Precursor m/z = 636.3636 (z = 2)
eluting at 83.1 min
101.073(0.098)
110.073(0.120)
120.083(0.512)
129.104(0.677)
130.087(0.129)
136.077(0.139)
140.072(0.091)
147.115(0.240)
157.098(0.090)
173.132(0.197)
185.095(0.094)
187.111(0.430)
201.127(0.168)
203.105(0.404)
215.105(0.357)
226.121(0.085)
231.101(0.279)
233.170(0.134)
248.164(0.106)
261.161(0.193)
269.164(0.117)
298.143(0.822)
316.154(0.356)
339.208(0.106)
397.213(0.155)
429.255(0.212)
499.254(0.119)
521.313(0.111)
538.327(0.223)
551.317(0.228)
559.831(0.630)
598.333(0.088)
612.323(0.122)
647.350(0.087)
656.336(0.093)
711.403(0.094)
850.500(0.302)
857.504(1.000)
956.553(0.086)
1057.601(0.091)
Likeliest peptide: DVTVPLQC(cam)LVK 99%
PTMs: carbamidomethylation on C8
Molecular formula: C56H98N14O17S
Calculated mass: 1270.6955 Da
Mass error: +13.5 ppm
Explained intensity: 56%
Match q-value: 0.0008
From protein: DnaJ homolog subfamily C member 11 (DNAJC11, Q9NVH1)
Termini: one end was not made by the enzyme
Peak identities: 101.073 imm Q; 129.104 y1-H2O; 130.087 y1-NH3; 147.115 y1; 173.132 int(VT-CO); 187.111 a2; 201.127 int(VT); 215.105 b2; 298.143 b3-H2O; 316.154 b3; 339.208 int(PLQ); 397.213 b4-H2O; 429.255 y7 2+; 612.323 int(PLQC(cam)L); 647.350 y5; 857.504 y7; 956.553 y8; 1057.601 y9

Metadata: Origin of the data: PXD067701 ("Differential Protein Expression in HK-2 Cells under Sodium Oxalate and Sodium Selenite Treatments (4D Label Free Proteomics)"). Origin (species): Homo sapiens. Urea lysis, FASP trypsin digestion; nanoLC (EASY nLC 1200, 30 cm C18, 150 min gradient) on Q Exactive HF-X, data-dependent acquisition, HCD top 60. Digestion: trypsin. Fragmentation = HCD.